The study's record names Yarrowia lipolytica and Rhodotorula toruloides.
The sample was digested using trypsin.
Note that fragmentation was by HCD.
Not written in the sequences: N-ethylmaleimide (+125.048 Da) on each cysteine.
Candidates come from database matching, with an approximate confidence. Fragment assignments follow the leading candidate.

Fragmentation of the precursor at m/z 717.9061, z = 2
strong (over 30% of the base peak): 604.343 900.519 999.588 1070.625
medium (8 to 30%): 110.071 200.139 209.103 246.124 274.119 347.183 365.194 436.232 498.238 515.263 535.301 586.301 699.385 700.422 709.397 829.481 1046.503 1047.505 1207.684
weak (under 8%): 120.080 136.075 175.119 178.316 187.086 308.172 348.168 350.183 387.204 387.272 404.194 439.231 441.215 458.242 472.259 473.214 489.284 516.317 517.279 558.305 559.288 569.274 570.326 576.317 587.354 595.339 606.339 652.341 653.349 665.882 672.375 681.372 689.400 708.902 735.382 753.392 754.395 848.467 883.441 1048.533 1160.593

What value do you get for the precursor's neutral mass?
Take the m/z, subtract 1.00728, multiply what remains by 2, and you get 1433.798 Da.

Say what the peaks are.
175.119 (y1 +R) | 387.272 (y3 +IV) | 516.317 (y4 +E) | 587.354 (y5 +A) | 829.481 (y7 +EL) | 900.519 (y8 +A) | 999.588 (y9 +V) | 1070.625 (y10 +A) | 1207.684 (y11 +H) | 604.343 (y11²⁺) | 365.194 (b3 +NIH) | 436.232 (b4 +A) | 535.301 (b5 +V) | 606.339 (b6 +A) | 735.382 (b7 +E) | 848.467 (b8 +L) | 570.326 (y5-NH3) | 595.339 (y11-H2O²⁺) | 347.183 (b3-H2O) | 348.168 (b3-NH3) | 200.139 (a2) | 708.902 (p-H2O²⁺) | 709.397 (p-NH3²⁺) | 209.103 (internal HA) | 308.172 (internal HAV) | 110.071 (Imm-H)

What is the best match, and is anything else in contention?
NIHAVAELAEIVR, probability 99%

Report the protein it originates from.
BY PROTMAP: gi|472587108|gb|EMS24607.1| T-complex protein 1 subunit theta [Rhodosporidium toruloides NP11] gi|647394706|emb|CDR35939.1| RHTO0S01e10594g1_1 [Rhodosporidium toruloides] (FGENESH: predicted gene_2.419, A0A0K3C6U1, Rhodotorula toruloides), residues 30 to 42 (shared; other genes: 3).

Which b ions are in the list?
b3, b4, b5, b6, b7 and b8.